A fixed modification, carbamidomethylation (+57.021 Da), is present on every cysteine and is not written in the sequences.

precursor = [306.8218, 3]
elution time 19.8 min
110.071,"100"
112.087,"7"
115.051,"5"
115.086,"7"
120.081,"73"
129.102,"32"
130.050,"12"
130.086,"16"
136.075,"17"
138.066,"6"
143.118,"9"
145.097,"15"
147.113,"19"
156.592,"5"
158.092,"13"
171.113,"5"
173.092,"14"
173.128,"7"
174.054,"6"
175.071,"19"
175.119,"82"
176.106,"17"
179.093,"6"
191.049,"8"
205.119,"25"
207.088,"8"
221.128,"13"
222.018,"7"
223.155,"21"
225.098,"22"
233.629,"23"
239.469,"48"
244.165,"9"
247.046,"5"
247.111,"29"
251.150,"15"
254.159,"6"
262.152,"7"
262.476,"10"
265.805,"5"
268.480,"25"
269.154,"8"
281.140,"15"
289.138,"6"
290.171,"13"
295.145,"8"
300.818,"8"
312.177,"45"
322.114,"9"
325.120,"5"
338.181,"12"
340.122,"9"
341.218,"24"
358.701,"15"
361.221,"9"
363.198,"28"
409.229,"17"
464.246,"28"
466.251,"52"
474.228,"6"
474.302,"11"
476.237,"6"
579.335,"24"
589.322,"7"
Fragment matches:
175.119: y1 +R
312.177: y2 +H
156.592: y2++
409.229: y3 +P
205.119: y3++
466.251: y4 +G
233.629: y4++
579.335: y5 +L
290.171: y5++
358.701: y6++ +H
239.469: y6+++
268.480: y7+++ +S
340.122: b3 +DSH
158.092: y1-NH3
322.114: b3-H2O
175.071: a2
300.818: prec-H2O+++
143.118: internal LG-CO
171.113: internal LG
207.088: internal SH-H2O
223.155: internal HL-CO
225.098: internal SH
251.150: internal HL
338.181: internal SHL
110.071: Imm-H
112.087: Imm-R-NH3
Top candidate: DSHLGPHR
Probability: 99%
Modifications: none; Elemental formula: C38H59N15O12; Monoisotopic mass: 917.4468 Da; Protein: Presenilin-1 (PSEN1, P49768); Protein's organism: Homo sapiens; Observed mass: 917.444 Da

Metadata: The analysed material came from Homo sapiens. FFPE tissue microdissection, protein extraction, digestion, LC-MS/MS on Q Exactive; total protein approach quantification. Sample conditions: material: colorectal tissue, microdissected cells (FFPE); clinical group: normal mucosa. Digestion of the proteins employed trypsin. For these spectra the fragmentation method was HCD.